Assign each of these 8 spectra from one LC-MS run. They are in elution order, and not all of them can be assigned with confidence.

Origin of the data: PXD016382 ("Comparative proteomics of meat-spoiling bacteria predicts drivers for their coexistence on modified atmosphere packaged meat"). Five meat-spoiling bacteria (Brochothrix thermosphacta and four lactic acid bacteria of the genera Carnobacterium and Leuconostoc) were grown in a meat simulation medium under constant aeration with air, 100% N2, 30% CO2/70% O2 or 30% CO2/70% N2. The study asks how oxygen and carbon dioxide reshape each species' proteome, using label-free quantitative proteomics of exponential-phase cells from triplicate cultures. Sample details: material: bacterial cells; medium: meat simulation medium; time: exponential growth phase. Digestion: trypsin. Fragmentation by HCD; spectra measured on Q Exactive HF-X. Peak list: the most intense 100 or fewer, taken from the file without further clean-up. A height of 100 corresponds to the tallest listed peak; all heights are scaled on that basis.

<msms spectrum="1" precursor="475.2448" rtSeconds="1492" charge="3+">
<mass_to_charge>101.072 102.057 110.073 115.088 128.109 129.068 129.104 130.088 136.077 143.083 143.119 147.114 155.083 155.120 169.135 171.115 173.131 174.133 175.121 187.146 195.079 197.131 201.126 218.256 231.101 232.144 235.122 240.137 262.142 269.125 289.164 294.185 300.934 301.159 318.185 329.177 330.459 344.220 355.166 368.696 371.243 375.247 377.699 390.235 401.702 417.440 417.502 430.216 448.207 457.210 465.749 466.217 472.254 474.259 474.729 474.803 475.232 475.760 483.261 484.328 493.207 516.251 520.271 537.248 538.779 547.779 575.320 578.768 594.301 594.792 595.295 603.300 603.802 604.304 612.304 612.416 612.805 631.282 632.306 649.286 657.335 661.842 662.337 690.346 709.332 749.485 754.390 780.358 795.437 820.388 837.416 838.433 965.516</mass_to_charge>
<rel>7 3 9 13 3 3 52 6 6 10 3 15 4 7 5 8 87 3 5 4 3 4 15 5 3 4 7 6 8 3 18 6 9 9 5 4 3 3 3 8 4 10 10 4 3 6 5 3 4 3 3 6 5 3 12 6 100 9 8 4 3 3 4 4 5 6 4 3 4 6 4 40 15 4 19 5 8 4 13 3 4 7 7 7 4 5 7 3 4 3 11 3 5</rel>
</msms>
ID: TVEEKFDNAKDK
Est. probability: 99%
Peak assignments:
Imm-E: 102.057
y1-H2O+: 129.104
y1-NH3+: 130.088
y1+: 147.114
a2+: 173.131
a2+ iso1: 174.133
b2+: 201.126
y2+: 262.142
y3+: 390.235
y8++: 483.261
y9-H2O++: 538.779
y9++: 547.779
y5+: 575.320
y10-H2O++: 603.300
y10-H2O++ iso1: 603.802
y10-H2O++ iso2: 604.304
y10++: 612.304
y10++ iso1: 612.805
y11++: 661.842
y6+: 690.346
y7-NH3+: 820.388
y7+: 837.416
y8+: 965.516

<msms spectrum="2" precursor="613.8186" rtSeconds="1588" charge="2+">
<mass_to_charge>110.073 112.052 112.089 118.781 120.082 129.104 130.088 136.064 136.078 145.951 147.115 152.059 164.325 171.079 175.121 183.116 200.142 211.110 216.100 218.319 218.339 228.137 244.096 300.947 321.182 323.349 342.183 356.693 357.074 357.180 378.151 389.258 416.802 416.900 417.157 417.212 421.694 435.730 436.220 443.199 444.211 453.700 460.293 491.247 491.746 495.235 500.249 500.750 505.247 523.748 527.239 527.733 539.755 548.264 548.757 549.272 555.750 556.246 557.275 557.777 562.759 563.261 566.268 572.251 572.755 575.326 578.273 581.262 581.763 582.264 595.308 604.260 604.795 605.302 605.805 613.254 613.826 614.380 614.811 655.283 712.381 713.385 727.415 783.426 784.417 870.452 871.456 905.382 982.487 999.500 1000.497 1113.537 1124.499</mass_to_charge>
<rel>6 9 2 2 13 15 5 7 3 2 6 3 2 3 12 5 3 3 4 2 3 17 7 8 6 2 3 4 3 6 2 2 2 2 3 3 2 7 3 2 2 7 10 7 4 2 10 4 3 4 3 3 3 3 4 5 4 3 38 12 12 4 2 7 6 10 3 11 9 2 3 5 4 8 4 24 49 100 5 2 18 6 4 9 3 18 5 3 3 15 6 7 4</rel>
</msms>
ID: INESAHDATLR
Est. probability: 99%
Peak assignments:
Imm-H: 110.073
Imm-R-NH3: 112.089
y1+: 175.121
a2+: 200.142
b2-NH3+: 211.110
int NE-CO: 216.100
b2+: 228.137
int NE: 244.096
y6++: 356.693
b3+: 357.180
y3+: 389.258
y8++: 435.730
b4+: 444.211
y4+: 460.293
y9-H2O++: 491.247
y9-H2O++ iso1: 491.746
y9++: 500.249
y9++ iso1: 500.750
y10-H2O++: 548.264
y10-NH3++: 548.757
y10++: 557.275
y10++ iso1: 557.777
y5+: 575.326
precursor-NH3++: 605.302
precursor-NH3++ iso1: 605.805
y6+: 712.381
y6+ iso1: 713.385
y7+: 783.426
y8+: 870.452
y8+ iso1: 871.456
y9-NH3+: 982.487
y9+: 999.500
y9+ iso1: 1000.497
y10+: 1113.537

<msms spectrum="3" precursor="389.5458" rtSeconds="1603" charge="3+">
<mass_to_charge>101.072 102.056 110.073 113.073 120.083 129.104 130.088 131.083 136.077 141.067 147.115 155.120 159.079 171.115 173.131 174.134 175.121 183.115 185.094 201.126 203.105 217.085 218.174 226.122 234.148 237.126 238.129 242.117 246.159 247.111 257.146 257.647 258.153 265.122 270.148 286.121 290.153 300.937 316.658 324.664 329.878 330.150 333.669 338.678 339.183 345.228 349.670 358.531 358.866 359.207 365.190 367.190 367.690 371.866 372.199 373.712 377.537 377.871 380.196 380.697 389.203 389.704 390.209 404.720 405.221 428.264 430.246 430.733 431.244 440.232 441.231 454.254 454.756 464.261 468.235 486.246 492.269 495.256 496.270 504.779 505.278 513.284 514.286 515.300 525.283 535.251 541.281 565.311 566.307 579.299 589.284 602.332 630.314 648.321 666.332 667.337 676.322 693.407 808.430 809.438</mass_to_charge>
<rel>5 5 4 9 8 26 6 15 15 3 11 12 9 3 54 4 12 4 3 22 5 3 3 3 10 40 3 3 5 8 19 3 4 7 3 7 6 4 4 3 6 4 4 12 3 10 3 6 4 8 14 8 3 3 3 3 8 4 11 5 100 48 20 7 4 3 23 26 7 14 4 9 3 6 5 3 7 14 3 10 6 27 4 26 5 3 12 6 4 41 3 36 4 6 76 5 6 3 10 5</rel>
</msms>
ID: GTTVDKTVMSK
Est. probability: 90%
Peak assignments:
y1-H2O+: 129.104
y1-NH3+: 130.088
a2+: 131.083
b2-H2O+: 141.067
y1+: 147.115
b2+: 159.079
y2+: 234.148
b3-H2O+: 242.117
y3+: 365.190
y7++: 404.720
y7++ iso1: 405.221
y8++: 454.254
y8++ iso1: 454.756
y4+: 464.261
y9-NH3++: 496.270
y9++: 504.779
y9++ iso1: 505.278
y5+: 565.311
b6+: 602.332
y6+: 693.407
y7+: 808.430
y7+ iso1: 809.438
Likely co-fragmented peptide: ISSM(+15.99)VAR/2 at m/z 390.21, with y1+ 175.121, b2+ 201.126, y2+ 246.159, y3+ 345.228, y4+ 492.269, y5+ 579.299, y6+ 666.332

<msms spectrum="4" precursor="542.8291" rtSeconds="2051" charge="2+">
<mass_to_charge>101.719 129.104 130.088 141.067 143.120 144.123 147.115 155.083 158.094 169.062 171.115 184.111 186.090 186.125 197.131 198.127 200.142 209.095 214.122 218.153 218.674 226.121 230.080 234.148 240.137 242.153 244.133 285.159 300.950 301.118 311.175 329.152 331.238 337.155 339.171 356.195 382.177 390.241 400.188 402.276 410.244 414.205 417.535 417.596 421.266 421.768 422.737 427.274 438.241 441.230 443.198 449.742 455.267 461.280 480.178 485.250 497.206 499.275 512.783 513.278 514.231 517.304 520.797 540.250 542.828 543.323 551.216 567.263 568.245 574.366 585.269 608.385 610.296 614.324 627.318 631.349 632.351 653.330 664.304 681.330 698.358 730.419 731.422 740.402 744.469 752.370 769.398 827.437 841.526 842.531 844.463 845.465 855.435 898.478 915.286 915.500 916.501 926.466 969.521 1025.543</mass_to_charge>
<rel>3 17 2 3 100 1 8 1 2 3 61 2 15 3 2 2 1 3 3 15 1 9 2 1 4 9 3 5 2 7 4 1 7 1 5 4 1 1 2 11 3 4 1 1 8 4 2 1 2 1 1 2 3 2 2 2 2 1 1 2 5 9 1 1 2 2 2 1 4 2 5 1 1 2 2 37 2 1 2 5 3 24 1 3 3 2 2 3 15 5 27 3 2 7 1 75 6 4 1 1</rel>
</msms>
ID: DKPGIIAGVSK
Est. probability: 90%
Peak assignments:
y1-H2O+: 129.104
y1-NH3+: 130.088
y1+: 147.115
b2-H2O+: 226.121
y2+: 234.148
b2+: 244.133
y4+: 390.241
y9++: 421.266
y9++ iso1: 421.768
y5+: 461.280
precursor++: 542.828
y6+: 574.366
y8+: 744.469
y9+: 841.526
y9+ iso1: 842.531
Likely co-fragmented peptide: AVANVNDAIAK/2 at m/z 543.31, with b2+ 171.115, y2+ 218.153, b3+ 242.153, y3+ 331.238, b4+ 356.195, y4+ 402.276, b5+ 455.267, y5+ 517.304, y6+ 631.349, y7+ 730.419, y8+ 844.463, y9+ 915.500

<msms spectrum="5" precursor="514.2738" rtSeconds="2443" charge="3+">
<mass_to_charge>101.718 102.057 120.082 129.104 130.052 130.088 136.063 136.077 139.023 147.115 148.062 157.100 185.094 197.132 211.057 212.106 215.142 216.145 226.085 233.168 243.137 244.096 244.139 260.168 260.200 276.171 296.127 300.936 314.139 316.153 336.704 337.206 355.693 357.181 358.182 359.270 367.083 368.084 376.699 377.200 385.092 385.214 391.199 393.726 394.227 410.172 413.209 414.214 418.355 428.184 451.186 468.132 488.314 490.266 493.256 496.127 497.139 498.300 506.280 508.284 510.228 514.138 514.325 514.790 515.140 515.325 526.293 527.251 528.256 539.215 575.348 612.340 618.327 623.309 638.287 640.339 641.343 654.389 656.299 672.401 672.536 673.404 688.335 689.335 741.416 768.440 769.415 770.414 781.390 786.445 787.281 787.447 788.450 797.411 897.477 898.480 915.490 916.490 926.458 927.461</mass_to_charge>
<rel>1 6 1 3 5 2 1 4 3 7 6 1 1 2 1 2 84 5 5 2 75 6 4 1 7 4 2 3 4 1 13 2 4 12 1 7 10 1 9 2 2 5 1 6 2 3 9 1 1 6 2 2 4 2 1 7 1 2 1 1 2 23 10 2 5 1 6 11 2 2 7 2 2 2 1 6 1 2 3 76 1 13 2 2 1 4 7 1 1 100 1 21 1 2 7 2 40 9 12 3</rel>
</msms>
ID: QHNIPGLYQVDTR
Est. probability: 90%
Peak assignments:
Imm-Y: 136.077
y2+: 276.171
y3+: 391.199
y4+: 490.266
b4+: 493.256
y5+: 618.327
y6+: 781.390
Likely co-fragmented peptide: IENPSEVLK/2 at m/z 514.79, with y1+ 147.115, b2+ 243.137, y2+ 260.200, b3+ 357.181, y3+ 359.270, y4+ 488.314, y5+ 575.348, y6+ 672.401, y7+ 786.445, y8+ 915.490

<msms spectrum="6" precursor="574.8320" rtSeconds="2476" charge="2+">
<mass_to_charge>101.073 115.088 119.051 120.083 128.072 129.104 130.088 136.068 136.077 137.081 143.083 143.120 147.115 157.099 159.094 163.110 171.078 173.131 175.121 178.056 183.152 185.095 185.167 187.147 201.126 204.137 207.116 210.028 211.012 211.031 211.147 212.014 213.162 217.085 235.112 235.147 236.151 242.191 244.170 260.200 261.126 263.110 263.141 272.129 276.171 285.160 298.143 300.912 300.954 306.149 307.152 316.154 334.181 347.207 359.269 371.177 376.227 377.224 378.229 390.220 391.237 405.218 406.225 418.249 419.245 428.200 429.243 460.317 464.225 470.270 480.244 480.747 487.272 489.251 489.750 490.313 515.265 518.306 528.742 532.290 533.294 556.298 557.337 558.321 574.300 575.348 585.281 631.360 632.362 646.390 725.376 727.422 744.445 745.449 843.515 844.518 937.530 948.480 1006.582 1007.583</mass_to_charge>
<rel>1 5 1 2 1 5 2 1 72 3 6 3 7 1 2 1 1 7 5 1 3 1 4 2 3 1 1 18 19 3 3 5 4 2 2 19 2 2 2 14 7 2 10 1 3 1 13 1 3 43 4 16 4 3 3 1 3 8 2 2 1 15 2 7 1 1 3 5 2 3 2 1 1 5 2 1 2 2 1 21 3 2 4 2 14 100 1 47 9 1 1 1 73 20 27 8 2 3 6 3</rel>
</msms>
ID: AAYVIVNAATR
Est. probability: 99%
Peak assignments:
a2+: 115.088
Imm-Y: 136.077
Imm-Y iso1: 137.081
b2+: 143.083
y1+: 175.121
int VI-CO: 185.167
int AY-CO: 207.116
int VI: 213.162
int AY: 235.112
int YV-CO: 235.147
int YV-CO iso1: 236.151
int YV: 263.141
y2+: 276.171
int VNA: 285.160
b3+: 306.149
b3+ iso1: 307.152
int AYV: 334.181
y3+: 347.207
int YVI: 376.227
a4+: 377.224
a4+ iso1: 378.229
b4+: 405.218
b4+ iso1: 406.225
y4+: 418.249
y5-NH3+: 515.265
b5+: 518.306
y5+: 532.290
y5+ iso1: 533.294
y6+: 631.360
y6+ iso1: 632.362
y7-NH3+: 727.422
y7+: 744.445
y7+ iso1: 745.449
y8+: 843.515
y8+ iso1: 844.518
y9+: 1006.582
y9+ iso1: 1007.583

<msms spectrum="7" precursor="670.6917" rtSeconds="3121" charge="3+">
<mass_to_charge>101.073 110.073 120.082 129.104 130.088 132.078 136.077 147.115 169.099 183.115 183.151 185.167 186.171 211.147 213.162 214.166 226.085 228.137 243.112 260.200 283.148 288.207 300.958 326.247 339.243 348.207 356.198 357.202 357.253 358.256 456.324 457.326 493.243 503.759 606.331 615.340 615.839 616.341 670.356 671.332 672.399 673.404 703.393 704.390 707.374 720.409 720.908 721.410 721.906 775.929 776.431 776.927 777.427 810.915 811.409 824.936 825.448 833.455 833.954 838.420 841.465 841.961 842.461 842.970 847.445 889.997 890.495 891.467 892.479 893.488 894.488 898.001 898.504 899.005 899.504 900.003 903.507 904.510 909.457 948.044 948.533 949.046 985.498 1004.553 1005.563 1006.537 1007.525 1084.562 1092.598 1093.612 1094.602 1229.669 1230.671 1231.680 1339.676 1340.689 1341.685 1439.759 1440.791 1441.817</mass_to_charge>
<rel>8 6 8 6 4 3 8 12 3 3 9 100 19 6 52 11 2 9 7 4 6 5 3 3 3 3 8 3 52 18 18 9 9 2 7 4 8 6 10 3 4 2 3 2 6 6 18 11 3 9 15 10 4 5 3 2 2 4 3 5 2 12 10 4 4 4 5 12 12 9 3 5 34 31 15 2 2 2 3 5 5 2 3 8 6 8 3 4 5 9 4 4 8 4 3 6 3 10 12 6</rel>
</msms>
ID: LRELTYDLPAMTISSSGR
Est. probability: 90%
Peak assignments:
Imm-Y: 136.077
y5+: 493.243
y10++: 503.759
y6+: 606.331
y7+: 707.374
y8+: 838.420
b7+: 891.467
y9+: 909.457
b8+: 1004.553
b8+ iso1: 1005.563

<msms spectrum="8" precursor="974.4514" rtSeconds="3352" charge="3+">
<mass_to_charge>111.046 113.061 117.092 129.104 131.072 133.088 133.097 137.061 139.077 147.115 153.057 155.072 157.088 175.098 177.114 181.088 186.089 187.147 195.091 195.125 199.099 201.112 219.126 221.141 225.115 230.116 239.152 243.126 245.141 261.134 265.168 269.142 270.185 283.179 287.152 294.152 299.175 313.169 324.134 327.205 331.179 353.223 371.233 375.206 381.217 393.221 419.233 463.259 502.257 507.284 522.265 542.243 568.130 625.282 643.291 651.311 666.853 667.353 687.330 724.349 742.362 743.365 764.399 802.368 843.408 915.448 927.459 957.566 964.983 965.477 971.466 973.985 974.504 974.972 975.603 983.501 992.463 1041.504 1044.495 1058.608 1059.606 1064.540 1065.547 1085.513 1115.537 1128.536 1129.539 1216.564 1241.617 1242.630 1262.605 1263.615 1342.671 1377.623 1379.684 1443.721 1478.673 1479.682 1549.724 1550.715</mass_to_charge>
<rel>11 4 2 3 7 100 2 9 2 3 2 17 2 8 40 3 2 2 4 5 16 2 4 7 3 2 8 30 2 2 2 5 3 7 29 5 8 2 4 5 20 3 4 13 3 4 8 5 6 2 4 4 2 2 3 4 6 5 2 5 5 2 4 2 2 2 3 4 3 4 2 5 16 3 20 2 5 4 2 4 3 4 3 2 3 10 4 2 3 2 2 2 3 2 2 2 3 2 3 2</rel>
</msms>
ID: GHEFATVTQNMDM(+15.99)TTLSNYLEEVM(+15.99)K
Est. probability: 75%
Not ruled out: GHEFATVTQNM(+15.99)DMTTLSNYLEEVM(+15.99)K (prob. 15%)
Peak assignments, assuming the first:
y1-H2O+: 129.104
y1+: 147.115
b2+: 195.091
y2+: 294.152
b3+: 324.134
y3+: 393.221
y4+: 522.265
b5+: 542.243
b6-H2O+: 625.282
b6+: 643.291
y5+: 651.311
b7-H2O+: 724.349
b7+: 742.362
b7+ iso1: 743.365
y6+: 764.399
b8+: 843.408
y7+: 927.459
b9+: 971.466
y8+: 1041.504
y9-CH4SO+: 1064.540
y9-CH4SO+ iso1: 1065.547
b10+: 1085.513
y9+: 1128.536
y9+ iso1: 1129.539
b11+: 1216.564
y10+: 1241.617
y10+ iso1: 1242.630
y11+: 1342.671
y12+: 1443.721